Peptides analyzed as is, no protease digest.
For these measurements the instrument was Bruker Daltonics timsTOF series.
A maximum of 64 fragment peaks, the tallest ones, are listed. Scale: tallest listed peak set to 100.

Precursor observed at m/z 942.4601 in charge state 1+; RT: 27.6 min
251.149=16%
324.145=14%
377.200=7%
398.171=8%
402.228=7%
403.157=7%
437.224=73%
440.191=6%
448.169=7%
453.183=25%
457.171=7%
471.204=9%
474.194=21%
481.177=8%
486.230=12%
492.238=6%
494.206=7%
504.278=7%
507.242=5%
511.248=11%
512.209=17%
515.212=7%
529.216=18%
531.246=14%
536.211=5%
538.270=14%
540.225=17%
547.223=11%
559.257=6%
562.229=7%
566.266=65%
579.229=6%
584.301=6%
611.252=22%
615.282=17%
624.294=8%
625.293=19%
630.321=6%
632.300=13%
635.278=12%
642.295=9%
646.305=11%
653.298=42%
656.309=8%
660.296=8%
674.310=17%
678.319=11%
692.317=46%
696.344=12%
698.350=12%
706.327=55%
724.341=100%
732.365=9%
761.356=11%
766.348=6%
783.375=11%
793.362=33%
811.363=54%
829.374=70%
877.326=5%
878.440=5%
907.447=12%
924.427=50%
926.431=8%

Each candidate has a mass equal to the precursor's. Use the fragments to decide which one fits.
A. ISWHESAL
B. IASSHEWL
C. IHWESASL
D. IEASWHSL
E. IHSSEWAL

Choice C, IHWESASL. b and y ions with a match: 3 for A, 4 for B, 9 for C, 3 for D and 4 for E.

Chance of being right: 0.99
Ion assignments: 251.149: b2 | 324.145: int(HW) | 377.200: y4 | 403.157: int(WES) | 437.224: b3 | 453.183: int(HWE) | 474.194: int(WESA) | 538.270: a4 | 566.266: b4 | 625.293: a5 | 653.298: b5 | 674.310: y6-H2O | 692.317: y6 | 696.344: a6 | 706.327: b6-H2O | 724.341: b6 | 783.375: a7 | 793.362: b7-H2O | 811.363: b7 | 829.374: y7